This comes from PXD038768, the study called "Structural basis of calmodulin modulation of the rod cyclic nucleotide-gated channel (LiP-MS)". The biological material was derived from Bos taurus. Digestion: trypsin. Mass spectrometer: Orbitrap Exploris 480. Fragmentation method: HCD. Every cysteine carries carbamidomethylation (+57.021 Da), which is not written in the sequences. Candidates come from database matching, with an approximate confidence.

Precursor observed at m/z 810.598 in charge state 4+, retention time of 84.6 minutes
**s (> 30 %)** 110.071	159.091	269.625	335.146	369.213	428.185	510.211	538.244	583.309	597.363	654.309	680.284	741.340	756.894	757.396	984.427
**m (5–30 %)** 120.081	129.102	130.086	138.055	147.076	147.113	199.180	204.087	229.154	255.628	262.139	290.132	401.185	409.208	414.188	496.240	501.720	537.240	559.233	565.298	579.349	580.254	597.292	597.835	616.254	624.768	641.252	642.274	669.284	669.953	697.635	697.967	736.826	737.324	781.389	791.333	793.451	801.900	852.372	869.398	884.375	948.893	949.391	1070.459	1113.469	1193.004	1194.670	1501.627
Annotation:
- immonium H, 110.07
- b5(2+), 269.63
- y7, 741.34
- immonium W, 159.09
- b5, 538.24
- y6, 654.31
- b7(2+), 428.19
- b11(2+), 680.28
- b6(2+), 335.15
- y9, 984.43
- y1, 147.11
- b16(3+), 642.27
- y1-H2O, 129.10
- y8-NH3, 852.37
- b6, 669.28
- b14(3+), 580.25
- y10, 1113.47
- y2, 262.14
- immonium F, 120.08
- y4, 496.24
- b9(2+), 559.23
- b4, 401.19
- y8, 869.40
- y3, 409.21
- y16(2+), 884.38
- y14, 1501.63
- b13(3+), 537.24
- b8(2+), 501.72
- y21(2+), 1193.00
- b12(2+)+i, 737.32
- b12(2+), 736.83
- y1-NH3, 130.09
- b10(2+), 616.25
- y5, 597.29
Candidate: M(+15.99)T(-18.01)VAHMWFDNQIHEADTTEDQSGTSFDK - good, 85% / other - speculative, 15%
Modified residues: oxidation on M1 and dehydration on T2 | Share of listed intensity explained: 61% | Bonds covered: 22 of 27 | Organism: Bos taurus | Observed mass: 3238.363 Da | Order not fixed by the main ion series: M1-A4, A15-D16